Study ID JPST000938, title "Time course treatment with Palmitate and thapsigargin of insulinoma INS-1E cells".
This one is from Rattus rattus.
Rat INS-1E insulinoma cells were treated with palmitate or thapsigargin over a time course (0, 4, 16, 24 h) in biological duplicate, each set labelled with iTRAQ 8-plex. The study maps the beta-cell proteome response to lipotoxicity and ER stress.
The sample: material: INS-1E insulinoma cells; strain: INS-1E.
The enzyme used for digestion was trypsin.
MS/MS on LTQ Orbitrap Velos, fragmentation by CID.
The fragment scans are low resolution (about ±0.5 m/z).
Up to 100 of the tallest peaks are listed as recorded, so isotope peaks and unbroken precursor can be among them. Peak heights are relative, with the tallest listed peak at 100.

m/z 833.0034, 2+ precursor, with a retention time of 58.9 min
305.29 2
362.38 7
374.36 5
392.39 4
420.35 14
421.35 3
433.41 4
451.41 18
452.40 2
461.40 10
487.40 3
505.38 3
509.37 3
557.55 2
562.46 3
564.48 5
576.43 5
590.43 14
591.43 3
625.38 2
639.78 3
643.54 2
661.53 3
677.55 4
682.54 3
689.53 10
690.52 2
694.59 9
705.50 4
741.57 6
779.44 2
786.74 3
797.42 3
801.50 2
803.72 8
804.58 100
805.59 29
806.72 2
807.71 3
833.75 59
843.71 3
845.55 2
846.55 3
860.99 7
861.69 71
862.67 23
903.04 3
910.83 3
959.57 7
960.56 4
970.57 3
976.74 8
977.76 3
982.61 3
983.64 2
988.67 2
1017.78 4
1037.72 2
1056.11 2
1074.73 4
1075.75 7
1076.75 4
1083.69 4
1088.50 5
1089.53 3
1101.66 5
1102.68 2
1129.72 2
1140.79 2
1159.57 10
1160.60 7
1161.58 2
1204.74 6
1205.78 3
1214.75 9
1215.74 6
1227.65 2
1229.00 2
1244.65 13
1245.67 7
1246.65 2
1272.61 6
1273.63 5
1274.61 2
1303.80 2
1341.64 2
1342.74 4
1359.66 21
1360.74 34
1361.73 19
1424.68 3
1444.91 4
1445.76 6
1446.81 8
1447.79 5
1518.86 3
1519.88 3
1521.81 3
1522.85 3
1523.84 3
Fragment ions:
  451.41 y(1) +K(itraq8)
  564.48 y(2) +I
  677.55 y(3) +L
  861.69 y(5) +PS
  976.74 y(6) +D
  1075.75 y(7) +V
  1204.74 y(8) +E
  1303.80 y(9) +V
  362.38 b(1) +(itraq8)-G
  461.40 b(2) +V
  590.43 b(3) +E
  689.53 b(4) +V
  804.58 b(5) +D
  988.67 b(7) +PS
  1101.66 b(8) +L
  1214.75 b(9) +I
  843.71 y(5)-H2O
  970.57 b(7)-H2O
  1083.69 b(8)-H2O
  562.46 a(3)
  661.53 a(4)
  452.40 y(1) 13C
  591.43 b(3) 13C
  690.52 b(4) 13C
  805.59 b(5) 13C
  862.67 y(5) 13C
  977.76 y(6) 13C
  1076.75 y(7) 13C
  1102.68 b(8) 13C
  1205.78 y(8) 13C
  1215.74 b(9) 13C
Candidate: (itraq8)-GVEVDPSLIK(itraq8)
Chance of being right: 0.99
Alternative assignments: nothing close
Mods: an iTRAQ 8-plex tag on the N-terminus and an iTRAQ 8-plex tag on K10
Formula: C61[13C]14H129N17[15N]2O22
Explained intensity: 48%
Backbone bonds with an ion: 8 of 9
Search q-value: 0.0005
Measured neutral mass: 1663.992 Da
Residues whose order the peaks leave open: P6-S7